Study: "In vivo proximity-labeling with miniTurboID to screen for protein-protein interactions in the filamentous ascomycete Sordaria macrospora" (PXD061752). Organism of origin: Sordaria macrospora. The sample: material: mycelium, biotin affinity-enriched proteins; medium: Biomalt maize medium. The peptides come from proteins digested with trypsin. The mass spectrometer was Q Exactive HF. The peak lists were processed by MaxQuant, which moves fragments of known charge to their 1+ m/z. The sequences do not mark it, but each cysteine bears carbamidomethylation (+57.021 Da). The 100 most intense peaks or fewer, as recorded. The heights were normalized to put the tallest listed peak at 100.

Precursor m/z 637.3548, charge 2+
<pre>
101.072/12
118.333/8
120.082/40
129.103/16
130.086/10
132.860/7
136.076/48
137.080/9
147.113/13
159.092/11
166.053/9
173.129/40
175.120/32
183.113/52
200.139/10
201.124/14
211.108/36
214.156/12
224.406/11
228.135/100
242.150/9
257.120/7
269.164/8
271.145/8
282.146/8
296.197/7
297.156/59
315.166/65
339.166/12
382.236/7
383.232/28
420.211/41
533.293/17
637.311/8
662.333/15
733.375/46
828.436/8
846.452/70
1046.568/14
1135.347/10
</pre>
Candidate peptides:
#1 LNSLLAEIGSEK, 99%
Modified residues: none
Chemical formula: C55H96N14O20
Theoretical neutral mass: 1272.6925 Da
Error: +2.0 ppm
Backbone bonds with an ion: 8 of 11
Source protein: Nucleolar protein 58 (SMACR_08272, A0A8S8ZKM5)
Stretches of unproven order: L1-N2, G9-E11
Labelled peaks: y1-H2O+ = 129.103, y1-NH3+ = 130.086, y1+ = 147.113, internal-SL-CO = 173.129, internal-SL-H2O = 183.113, a2+ = 200.139, internal-SL = 201.124, b2-NH3+ = 211.108, b2+ = 228.135, b3-H2O+ = 297.156, b3+ = 315.166, y4+ = 420.211, y5+ = 533.293, y6+ = 662.333, y7+ = 733.375, y8-H2O+ = 828.436, y8+ = 846.452, y10+ = 1046.568